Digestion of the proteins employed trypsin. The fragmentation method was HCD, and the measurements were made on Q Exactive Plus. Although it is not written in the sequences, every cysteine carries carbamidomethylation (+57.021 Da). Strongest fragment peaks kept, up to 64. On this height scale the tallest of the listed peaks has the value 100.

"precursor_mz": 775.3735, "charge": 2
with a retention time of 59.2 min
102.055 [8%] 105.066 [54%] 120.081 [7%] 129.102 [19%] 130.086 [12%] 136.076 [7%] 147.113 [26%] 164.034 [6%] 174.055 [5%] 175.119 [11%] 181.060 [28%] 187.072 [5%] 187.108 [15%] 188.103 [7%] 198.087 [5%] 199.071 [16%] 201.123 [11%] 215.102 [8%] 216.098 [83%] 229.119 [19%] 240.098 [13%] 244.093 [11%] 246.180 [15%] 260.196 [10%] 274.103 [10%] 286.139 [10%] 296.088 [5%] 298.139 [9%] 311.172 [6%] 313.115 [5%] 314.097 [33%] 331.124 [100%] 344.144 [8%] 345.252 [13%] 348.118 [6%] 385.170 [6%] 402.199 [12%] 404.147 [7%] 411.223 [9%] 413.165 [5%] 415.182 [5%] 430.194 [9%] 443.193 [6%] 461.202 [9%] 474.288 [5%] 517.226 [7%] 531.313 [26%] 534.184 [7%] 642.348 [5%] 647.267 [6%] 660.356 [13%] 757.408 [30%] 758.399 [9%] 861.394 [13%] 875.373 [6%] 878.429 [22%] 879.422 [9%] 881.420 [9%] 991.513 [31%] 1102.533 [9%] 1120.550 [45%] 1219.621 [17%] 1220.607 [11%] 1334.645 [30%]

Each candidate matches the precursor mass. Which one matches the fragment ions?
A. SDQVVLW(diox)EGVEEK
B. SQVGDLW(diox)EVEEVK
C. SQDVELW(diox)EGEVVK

Option C: SQDVELW(diox)EGEVVK. The number of matched b and y ions is 6 for A, 4 for B and 14 for C.

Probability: 0.90
Ion assignments: immonium E 102.055 | y1-H2O 129.102 | y1-NH3 130.086 | y1 147.113 | internal EG 187.072 | internal DV-CO 187.108 | a2 188.103 | b2-H2O 198.087 | b2-NH3 199.071 | internal VE-CO 201.123 | internal DV 215.102 | b2 216.098 | internal VE 229.119 | internal QD 244.093 | y2 246.180 | internal GEV 286.139 | b3-H2O 313.115 | b3-NH3 314.097 | b3 331.124 | internal DVE 344.144 | y3 345.252 | internal W(diox)E 348.118 | a4 402.199 | b4-NH3 413.165 | internal EGEV 415.182 | b4 430.194 | internal ELW(diox)-H2O 443.193 | internal ELW(diox) 461.202 | y4 474.288 | y5 531.313 | internal W(diox)EGE 534.184 | y6-H2O 642.348 | y6 660.356 | y7-NH3 861.394 | y7 878.429 | y8 991.513 | y9-H2O 1102.533 | y9 1120.550 | y10 1219.621 | y11 1334.645